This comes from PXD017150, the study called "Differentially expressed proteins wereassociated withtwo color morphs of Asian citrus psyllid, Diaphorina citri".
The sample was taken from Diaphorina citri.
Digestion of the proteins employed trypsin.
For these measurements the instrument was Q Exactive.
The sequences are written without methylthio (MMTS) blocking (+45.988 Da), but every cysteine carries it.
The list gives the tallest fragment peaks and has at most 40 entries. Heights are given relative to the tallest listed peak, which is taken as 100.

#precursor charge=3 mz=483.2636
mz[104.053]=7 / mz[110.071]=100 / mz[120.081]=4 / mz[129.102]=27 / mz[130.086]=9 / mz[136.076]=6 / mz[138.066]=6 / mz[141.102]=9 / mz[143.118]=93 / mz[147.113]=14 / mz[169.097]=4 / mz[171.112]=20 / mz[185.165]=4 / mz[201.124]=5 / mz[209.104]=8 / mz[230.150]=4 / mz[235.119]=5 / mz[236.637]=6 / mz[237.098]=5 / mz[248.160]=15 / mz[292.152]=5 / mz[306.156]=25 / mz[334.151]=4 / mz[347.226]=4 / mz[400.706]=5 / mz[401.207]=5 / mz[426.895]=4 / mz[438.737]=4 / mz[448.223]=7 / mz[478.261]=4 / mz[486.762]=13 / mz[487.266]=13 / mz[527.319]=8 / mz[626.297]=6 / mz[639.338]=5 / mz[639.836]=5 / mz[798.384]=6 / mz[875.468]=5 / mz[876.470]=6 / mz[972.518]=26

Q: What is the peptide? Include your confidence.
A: AVPAHPPTAQMVTK, confident

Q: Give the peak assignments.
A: 147.113 = y1+ | 248.160 = y2+ | 347.226 = y3+ | 875.468 = y8+ | 972.518 = y9+ | 486.762 = y9++ | 639.338 = y12++ | 171.112 = b2+ | 129.102 = y1-H2O+ | 130.086 = y1-NH3+ | 230.150 = y2-H2O+ | 143.118 = a2+ | 141.102 = internal PA-CO | 169.097 = internal PA | 201.124 = internal VT | 209.104 = internal AH | 235.119 = internal HP | 306.156 = internal PAH | 626.297 = internal PPTAQM | 104.053 = M immonium | 110.071 = H immonium | 487.266 = y9++ isotope | 639.836 = y12++ isotope | 876.470 = y8+ isotope